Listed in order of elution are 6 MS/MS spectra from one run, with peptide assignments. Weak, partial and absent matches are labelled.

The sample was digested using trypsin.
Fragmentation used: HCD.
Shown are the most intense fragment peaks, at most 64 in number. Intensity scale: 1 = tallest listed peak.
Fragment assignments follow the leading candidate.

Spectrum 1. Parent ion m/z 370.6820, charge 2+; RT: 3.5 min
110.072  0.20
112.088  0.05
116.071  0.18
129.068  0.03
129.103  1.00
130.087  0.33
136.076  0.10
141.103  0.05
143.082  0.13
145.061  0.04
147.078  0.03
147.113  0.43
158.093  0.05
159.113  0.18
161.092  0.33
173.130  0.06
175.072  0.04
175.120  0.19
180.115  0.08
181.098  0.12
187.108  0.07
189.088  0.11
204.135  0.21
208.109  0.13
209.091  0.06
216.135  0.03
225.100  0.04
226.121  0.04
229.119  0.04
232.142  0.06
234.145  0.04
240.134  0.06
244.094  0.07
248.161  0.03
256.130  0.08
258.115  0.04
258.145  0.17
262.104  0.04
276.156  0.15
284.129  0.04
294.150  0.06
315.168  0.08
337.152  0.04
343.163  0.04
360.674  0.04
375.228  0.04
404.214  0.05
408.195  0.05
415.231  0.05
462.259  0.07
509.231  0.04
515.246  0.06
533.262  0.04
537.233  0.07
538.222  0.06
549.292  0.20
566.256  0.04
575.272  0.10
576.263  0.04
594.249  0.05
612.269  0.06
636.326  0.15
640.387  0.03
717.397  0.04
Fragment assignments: 147.113 is y1, 204.135 is y2, 404.214 is y4, 515.246 is y5, 226.121 is b2, 337.152 is b3, 408.195 is b4, 537.233 is b5, 594.249 is b6, 129.103 is y1-H2O, 130.087 is y1-NH3, 187.108 is y2-NH3, 315.168 is y3-H2O, 208.109 is b2-H2O, 209.091 is b2-NH3, 566.256 is a6
Interpretation: QPE[Dehydrated]AEGK (0.70); QPEAE[Dehydrated]GK (0.15); none of these (0.15)

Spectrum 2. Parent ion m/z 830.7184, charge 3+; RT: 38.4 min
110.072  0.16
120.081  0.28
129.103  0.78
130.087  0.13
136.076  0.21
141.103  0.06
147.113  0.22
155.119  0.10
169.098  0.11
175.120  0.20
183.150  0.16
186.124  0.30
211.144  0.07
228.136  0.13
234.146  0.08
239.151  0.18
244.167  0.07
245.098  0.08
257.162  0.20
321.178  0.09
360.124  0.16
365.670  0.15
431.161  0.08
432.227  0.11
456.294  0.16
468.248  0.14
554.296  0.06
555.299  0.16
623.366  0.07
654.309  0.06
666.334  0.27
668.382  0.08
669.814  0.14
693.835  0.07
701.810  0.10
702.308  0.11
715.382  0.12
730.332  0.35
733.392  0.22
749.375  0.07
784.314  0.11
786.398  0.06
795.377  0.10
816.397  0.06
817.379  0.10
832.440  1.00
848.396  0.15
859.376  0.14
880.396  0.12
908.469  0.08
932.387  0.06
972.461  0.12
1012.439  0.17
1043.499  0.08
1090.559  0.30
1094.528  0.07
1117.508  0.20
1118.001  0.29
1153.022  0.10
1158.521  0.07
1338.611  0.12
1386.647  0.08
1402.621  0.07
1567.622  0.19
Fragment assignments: 147.113 is y1, 234.146 is y2, 321.178 is y3, 468.248 is y4, 654.309 is y6, 817.379 is y7, 1567.622 is y14, 784.314 is y14^2+, 1012.439 is y18^2+, 1117.508 is y20^2+, 1153.022 is y21^2+, 186.124 is b2, 257.162 is b3, 129.103 is y1-H2O, 130.087 is y1-NH3, 169.098 is b2-NH3, 239.151 is b3-H2O, 554.296 is int(PISQQ), 120.081 is immonium F, 136.076 is immonium Y, 1118.001 is y20^2+ iso1
Interpretation: GKAPISQQLPGESDQDYADFSSK plus a sodium ion in place of a proton (+21.982 Da), site not determined (0.90)

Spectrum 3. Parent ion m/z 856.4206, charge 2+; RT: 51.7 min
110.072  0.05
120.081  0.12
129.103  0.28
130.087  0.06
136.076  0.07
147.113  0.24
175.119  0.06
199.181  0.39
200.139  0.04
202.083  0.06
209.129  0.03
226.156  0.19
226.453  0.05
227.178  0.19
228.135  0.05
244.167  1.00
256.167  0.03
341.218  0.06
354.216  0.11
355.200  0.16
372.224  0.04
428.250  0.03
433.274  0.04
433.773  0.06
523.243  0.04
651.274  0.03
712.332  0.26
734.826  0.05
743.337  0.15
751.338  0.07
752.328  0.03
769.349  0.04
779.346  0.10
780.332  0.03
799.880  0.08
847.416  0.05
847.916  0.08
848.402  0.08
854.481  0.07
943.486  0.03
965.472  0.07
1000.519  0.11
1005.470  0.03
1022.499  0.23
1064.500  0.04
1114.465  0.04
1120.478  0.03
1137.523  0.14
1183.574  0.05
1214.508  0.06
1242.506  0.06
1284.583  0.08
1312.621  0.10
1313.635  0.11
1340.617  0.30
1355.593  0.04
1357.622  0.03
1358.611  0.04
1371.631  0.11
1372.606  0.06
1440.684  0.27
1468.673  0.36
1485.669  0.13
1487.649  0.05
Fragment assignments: 147.113 is y1, 244.167 is y2, 372.224 is y3, 943.486 is y8, 1000.519 is y9, 1137.523 is y10, 1284.583 is y11, 1371.631 is y12, 1485.669 is y13, 743.337 is y13^2+, 799.880 is y14^2+, 227.178 is b2, 341.218 is b3, 428.250 is b4, 712.332 is b6, 769.349 is b7, 1064.500 is b10, 1340.617 is b12, 1468.673 is b13, 129.103 is y1-H2O, 130.087 is y1-NH3, 226.156 is y2-H2O, 354.216 is y3-H2O, 355.200 is y3-NH3, 1120.478 is y10-NH3, 734.826 is y13-NH3^2+, 751.338 is b7-H2O, 752.328 is b7-NH3, 848.402 is b8-H2O, 199.181 is a2, 1312.621 is a12, 1440.684 is a13, 847.416 is precursor-H2O^2+, 847.916 is precursor-NH3^2+, 200.139 is int(LN-CO), 202.083 is int(NS), 228.135 is int(LN), 120.081 is immonium F, 1313.635 is a12 iso1
Interpretation: LLNSFDGPPTFEQPK + a sodium ion in place of a proton (+21.982 Da) (site open) (0.90)

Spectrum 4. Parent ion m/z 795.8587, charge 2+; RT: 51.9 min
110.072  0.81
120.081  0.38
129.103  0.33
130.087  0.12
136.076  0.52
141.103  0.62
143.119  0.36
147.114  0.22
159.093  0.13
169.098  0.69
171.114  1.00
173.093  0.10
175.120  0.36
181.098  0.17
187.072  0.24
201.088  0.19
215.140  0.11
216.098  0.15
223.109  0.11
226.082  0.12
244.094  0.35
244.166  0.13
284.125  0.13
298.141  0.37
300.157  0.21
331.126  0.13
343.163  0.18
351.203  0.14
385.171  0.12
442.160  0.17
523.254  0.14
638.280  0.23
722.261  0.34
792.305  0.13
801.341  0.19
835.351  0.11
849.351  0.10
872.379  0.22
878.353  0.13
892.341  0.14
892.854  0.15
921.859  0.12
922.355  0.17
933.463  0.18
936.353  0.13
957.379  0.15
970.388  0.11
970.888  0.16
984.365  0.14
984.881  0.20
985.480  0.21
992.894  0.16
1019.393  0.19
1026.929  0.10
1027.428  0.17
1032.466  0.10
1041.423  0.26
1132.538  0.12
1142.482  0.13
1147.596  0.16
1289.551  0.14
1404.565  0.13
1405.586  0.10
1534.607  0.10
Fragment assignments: 147.114 is y1, 351.203 is y3, 523.254 is y5, 638.280 is y6, 801.341 is y7, 872.379 is y8, 985.480 is y9, 1132.538 is y10, 129.103 is y1-H2O, 130.087 is y1-NH3, 226.082 is b2-NH3, 442.160 is b4-NH3, 120.081 is immonium F, 136.076 is immonium Y
Interpretation: QNTDFLAYN[Deamidated]GDGFK (0.99)
Bonds covered: 8 of 13

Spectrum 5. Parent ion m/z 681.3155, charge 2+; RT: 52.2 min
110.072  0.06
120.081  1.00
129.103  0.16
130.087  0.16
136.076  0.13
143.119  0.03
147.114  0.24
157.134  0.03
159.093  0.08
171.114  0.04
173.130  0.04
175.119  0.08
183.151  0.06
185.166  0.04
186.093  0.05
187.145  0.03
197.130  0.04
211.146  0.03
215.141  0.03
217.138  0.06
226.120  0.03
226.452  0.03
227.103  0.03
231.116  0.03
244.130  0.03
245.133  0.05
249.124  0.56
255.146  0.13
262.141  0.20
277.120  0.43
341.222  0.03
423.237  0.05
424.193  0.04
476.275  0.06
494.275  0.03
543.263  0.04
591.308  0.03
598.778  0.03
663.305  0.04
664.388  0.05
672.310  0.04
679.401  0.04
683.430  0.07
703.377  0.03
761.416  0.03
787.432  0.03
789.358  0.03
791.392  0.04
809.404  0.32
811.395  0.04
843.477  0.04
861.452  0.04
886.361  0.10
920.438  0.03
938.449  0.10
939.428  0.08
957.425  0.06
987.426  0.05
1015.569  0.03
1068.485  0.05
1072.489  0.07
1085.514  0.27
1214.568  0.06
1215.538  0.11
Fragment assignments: 147.114 is y1, 262.141 is y2, 476.275 is y4, 591.308 is y5, 787.432 is y7, 938.449 is y8, 1085.514 is y9, 543.263 is y9^2+, 1214.568 is y10, 277.120 is b2, 424.193 is b3, 886.361 is b7, 987.426 is b8, 1215.538 is b10, 129.103 is y1-H2O, 130.087 is y1-NH3, 244.130 is y2-H2O, 920.438 is y8-H2O, 1068.485 is y9-NH3, 598.778 is y10-H2O^2+, 249.124 is a2, 672.310 is precursor-H2O^2+, 187.145 is int(TI-CO), 197.130 is int(PV), 215.141 is int(TI), 120.081 is immonium F
Interpretation: FEFEPVDTIDK + a sodium ion in place of a proton (+21.982 Da) (site open) (0.90)

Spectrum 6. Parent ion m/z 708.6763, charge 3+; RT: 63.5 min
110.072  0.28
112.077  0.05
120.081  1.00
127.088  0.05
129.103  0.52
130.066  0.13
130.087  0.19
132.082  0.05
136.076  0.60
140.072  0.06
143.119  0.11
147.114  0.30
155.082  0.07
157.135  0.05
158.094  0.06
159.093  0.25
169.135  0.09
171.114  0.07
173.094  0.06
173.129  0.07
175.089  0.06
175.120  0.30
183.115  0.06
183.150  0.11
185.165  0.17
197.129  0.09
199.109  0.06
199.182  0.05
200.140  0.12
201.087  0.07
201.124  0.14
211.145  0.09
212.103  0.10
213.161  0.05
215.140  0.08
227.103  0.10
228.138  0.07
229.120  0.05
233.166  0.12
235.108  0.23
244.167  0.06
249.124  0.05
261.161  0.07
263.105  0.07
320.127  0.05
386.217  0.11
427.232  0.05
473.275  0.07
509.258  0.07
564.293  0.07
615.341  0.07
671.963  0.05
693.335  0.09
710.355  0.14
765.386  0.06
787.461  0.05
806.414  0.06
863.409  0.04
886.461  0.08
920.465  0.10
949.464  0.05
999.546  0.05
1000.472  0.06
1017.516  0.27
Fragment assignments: 175.120 is y1, 564.293 is y4, 693.335 is y5, 806.414 is y6, 920.465 is y7, 1017.516 is y8, 509.258 is y8^2+, 710.355 is y12^2+, 228.138 is b2, 427.232 is b4, 158.094 is y1-NH3, 200.140 is a2, 120.081 is immonium F, 136.076 is immonium Y
Interpretation: NLQAYN[Deamidated]GTLMPNIEQNFR (0.85); none of these (0.15)
Bonds covered: 9 of 17